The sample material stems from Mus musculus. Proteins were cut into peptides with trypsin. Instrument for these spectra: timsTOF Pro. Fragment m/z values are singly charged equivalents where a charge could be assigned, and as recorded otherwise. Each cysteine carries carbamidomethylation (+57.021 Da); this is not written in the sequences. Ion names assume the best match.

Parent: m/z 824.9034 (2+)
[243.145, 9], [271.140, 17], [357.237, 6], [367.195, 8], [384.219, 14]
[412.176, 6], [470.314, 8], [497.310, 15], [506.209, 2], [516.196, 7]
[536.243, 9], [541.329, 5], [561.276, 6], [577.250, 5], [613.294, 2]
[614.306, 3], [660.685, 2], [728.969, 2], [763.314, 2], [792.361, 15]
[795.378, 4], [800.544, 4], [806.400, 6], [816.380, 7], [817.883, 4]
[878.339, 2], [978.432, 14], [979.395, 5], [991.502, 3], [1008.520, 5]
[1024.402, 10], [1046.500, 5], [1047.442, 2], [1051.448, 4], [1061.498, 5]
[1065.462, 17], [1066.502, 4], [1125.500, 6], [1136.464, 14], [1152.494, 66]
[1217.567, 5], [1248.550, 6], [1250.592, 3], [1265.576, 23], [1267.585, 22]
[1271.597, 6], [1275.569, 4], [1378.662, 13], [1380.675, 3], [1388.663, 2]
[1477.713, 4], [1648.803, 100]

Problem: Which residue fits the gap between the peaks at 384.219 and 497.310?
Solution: The difference is 113.091, which corresponds to leucine or isoleucine (L/I), residue mass 113.084.

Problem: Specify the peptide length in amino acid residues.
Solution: Residues: 15.

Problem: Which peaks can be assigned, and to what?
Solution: y6 792.36 | y8 +GE 978.43 | y9 +S 1065.46 | y10 +S 1152.49 | y11 +L 1265.58 | y12 +L 1378.66 | b3 +GNV 271.14 | b4 +L 384.22 | b5 +L 497.31 | y9-H2O 1047.44 | y11-NH3 1248.55 | b4-NH3 367.20 | a3 243.15 | precursor-NH3++ 816.38 | precursor 1648.80

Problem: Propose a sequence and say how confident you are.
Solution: {"GNVLLSSGEACREEK": "99%"}

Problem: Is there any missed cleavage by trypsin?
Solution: 1, on the C-terminal side of R12.

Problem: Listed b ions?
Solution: b3, b4 and b5.